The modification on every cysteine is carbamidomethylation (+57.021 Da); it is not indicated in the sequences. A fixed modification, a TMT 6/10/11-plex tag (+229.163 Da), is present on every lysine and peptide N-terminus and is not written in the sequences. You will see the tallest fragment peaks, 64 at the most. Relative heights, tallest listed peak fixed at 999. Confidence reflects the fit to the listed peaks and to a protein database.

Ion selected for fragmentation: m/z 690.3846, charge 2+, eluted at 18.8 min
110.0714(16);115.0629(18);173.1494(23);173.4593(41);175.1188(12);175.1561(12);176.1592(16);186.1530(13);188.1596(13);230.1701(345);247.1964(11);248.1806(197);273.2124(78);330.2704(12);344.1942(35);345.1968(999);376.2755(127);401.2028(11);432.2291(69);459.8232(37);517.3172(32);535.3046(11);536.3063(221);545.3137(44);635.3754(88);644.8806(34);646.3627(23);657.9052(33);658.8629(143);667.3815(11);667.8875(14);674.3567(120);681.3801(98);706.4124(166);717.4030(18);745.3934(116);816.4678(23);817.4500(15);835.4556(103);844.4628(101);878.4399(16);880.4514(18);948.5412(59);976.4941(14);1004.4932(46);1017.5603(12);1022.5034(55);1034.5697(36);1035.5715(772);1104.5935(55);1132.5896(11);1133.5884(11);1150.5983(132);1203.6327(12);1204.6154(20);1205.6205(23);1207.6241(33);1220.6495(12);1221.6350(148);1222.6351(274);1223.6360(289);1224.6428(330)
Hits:
#1 N(deam)SIEAVCK, confident
Mods: deamidation on N1
Calculated mass: 1378.7532 Da
Error: +1.1 ppm
Intensity explained: 62%
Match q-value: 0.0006
Observed mass: 1378.755 Da
Order not fixed by the main ion series: none
Fragment matches: 376.2755 (y1); 536.3063 (y2); 635.3754 (y3); 706.4124 (y4); 835.4556 (y5); 948.5412 (y6); 1035.5715 (y7); 345.1968 (b1); 432.2291 (b2); 545.3137 (b3); 674.3567 (b4); 745.3934 (b5); 844.4628 (b6); 1004.4932 (b7); 817.4500 (y5-H2O); 1017.5603 (y7-H2O); 517.3172 (a3); 646.3627 (a4); 717.4030 (a5); 816.4678 (a6); 976.4941 (a7); 681.3801 (parent-H2O(2+)); 401.2028 (int(SIEA)); 230.1701 (cleaved tag)

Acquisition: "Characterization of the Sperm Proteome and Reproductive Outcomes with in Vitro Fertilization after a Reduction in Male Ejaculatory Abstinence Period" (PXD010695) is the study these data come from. Sample source (organism): Homo sapiens. The sample: material: sperm from semen; clinical group: normal. The sample was digested using trypsin. Spectra were acquired by HCD fragmentation; the instrument was Orbitrap Fusion.